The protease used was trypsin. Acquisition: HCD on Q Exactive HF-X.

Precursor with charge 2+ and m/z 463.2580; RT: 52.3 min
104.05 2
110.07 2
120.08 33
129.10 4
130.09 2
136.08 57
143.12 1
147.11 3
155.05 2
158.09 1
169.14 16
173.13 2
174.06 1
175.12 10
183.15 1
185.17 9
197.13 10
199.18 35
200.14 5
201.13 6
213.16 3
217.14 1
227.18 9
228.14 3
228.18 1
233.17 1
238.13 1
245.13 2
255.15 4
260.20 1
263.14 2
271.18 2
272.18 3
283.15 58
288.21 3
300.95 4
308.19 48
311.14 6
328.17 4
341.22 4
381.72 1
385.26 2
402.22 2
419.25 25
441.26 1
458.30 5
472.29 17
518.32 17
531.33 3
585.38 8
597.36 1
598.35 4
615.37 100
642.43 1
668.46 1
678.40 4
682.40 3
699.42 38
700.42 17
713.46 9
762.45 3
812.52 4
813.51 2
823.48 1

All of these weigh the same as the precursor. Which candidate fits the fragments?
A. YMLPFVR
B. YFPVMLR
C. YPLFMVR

B = YFPVMLR.

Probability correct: 0.99
Fragment matches: 175.12 (y(1)) | 288.21 (y(2)) | 419.25 (y(3)) | 518.32 (y(4)) | 615.37 (y(5)) | 308.19 (y(5)^2) | 381.72 (y(6)^2) | 311.14 (b(2)) | 158.09 (y(1)-17) | 271.18 (y(2)-17) | 402.22 (y(3)-17) | 598.35 (y(5)-17) | 283.15 (a(2)) | 169.14 (internal PV-28) | 197.13 (internal PV) | 217.14 (internal FP-28) | 245.13 (internal FP) | 328.17 (internal PVM) | 441.26 (internal PVML) | 104.05 (imm. M) | 120.08 (imm. F) | 136.08 (imm. Y)